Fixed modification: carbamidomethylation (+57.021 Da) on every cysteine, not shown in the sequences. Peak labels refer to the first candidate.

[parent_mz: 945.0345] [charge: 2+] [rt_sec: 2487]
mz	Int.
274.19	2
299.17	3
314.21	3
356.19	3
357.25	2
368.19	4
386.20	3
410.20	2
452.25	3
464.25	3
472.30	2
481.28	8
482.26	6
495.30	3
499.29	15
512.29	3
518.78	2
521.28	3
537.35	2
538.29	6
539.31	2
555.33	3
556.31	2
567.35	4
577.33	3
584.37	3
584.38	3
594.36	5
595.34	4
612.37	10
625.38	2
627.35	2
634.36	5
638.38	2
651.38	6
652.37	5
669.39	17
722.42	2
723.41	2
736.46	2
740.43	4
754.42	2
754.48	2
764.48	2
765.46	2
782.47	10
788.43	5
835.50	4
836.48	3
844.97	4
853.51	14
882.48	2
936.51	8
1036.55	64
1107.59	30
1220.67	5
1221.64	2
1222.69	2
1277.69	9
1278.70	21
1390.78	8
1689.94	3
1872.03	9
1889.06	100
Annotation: 1889.06 is prec, 1036.55 is y9, 1107.59 is y10, 669.39 is b7, 499.29 is b5, 853.51 is b9, 782.47 is b8, 612.37 is b6, 1277.69 is y12, 481.28 is b5-H2O, 1390.78 is y13, 936.51 is prec-NH3^2+, 482.26 is b5-NH3, 651.38 is b7-H2O, 788.43 is y15^2+, 594.36 is b6-H2O, 652.37 is b7-NH3, 1220.67 is y11, 835.50 is b9-H2O, 595.34 is b6-NH3, 844.97 is y16^2+, 314.21 is b3, 512.29 is y4, 356.19 is internal-NALG, 584.38 is a6, 836.48 is b9-NH3, 754.48 is a8, 754.42 is y6, 882.48 is y7, 765.46 is b8-NH3, 274.19 is y2, 625.38 is y5, 722.42 is y14-H2O^2+, 518.78 is y9^2+
Proposed sequence: SLINALGLAPGQEITHVR, 99%
Mods: none | Calculated mass: 1888.0530 Da | Intensity explained: 77% | Bonds covered: 12 of 17 | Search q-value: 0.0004 | Organism: Caulobacter vibrioides | Neutral mass: 1888.054 Da | Termini: one end was not made by the enzyme | Residues the ladder does not order: S1-L2, N4-A5, P10-G11, T15-H16, V17-R18

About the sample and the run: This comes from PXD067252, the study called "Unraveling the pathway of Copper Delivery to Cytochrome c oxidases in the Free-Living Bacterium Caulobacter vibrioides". Organism(s): Caulobacter vibrioides NA1000. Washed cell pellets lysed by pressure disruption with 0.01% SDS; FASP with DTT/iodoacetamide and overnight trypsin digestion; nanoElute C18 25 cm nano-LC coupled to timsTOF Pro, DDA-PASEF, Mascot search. Recorded for this sample: strain: NA1000; material: whole cells. Proteins were cut into peptides with trypsin. MS/MS acquired on timsTOF Pro.